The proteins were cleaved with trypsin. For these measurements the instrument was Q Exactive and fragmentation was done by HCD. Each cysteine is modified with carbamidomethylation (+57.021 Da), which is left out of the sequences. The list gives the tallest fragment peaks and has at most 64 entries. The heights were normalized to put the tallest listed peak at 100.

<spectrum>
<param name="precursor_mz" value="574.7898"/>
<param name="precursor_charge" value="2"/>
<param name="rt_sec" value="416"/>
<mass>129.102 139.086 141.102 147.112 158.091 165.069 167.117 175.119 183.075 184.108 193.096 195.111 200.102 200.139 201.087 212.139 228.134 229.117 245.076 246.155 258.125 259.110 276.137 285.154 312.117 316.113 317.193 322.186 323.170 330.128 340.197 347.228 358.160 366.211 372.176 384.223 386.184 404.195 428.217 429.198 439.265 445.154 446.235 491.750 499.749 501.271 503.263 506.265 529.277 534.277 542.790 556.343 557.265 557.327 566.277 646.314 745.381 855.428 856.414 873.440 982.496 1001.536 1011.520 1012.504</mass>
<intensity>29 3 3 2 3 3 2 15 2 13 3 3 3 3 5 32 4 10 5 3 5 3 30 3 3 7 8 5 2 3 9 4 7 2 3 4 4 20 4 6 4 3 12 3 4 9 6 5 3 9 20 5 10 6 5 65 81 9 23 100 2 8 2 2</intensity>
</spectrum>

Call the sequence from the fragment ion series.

The uncharged mass of the precursor at m/z 574.7898 (2+) is 1147.565 Da.

y ions read from the C-terminal end; the starting point is water plus a proton (19.018):
y1 175.119: +156.101 = R
y2 246.155: +71.036 = A
y3 317.193: +71.038 = A
y4 446.235: +129.042 = E
y6 646.314: +200.079 = maybe A + E; order not shown
y7 745.381: +99.067 = V
y8 873.440: +128.059 = Q
y9 1001.536: +128.096 = K
Gap between the last y ion and the whole peptide (MH+): 147.04 = M(+15.99)

Stepping through the b ions from the N-terminus, beginning from a proton (1.007):
b2 276.137: +275.130 = maybe F + Q, or K + M(+15.99); order not shown
b3 404.195: +128.058 = Q
b4 503.263: +99.068 = V

Reading, N- to C-terminus: M[+15.9949]KQV[200.079]EAAR (unresolved stretches are given as masses).

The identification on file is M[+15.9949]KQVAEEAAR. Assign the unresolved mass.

200.079: AE, 200.080 by calculation
Whole peptide: calculated 1147.566 Da, measured 1147.565.

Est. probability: 0.99
Annotation: y1-NH3 = 158.091 | y1 = 175.119 | internal-AE-H2O = 183.075 | internal-QV-CO = 200.139 | internal-AE = 201.087 | b2-CH4SO = 212.139 | internal-QV = 228.134 | y2 = 246.155 | b2-H2O = 258.125 | b2-NH3 = 259.110 | b2 = 276.137 | internal-AEE-H2O = 312.117 | y3 = 317.193 | internal-AEE = 330.128 | b3-CH4SO = 340.197 | b3-H2O = 386.184 | b3 = 404.195 | internal-VAEE = 429.198 | b4-CH4SO = 439.265 | y4 = 446.235 | y9²⁺ = 501.271 | b4 = 503.263 | precursor-CH4SO²⁺ = 542.790 | precursor-NH3²⁺ = 566.277 | y6 = 646.314 | y7 = 745.381 | y8-H2O = 855.428 | y8-NH3 = 856.414 | y8 = 873.440 | y9 = 1001.536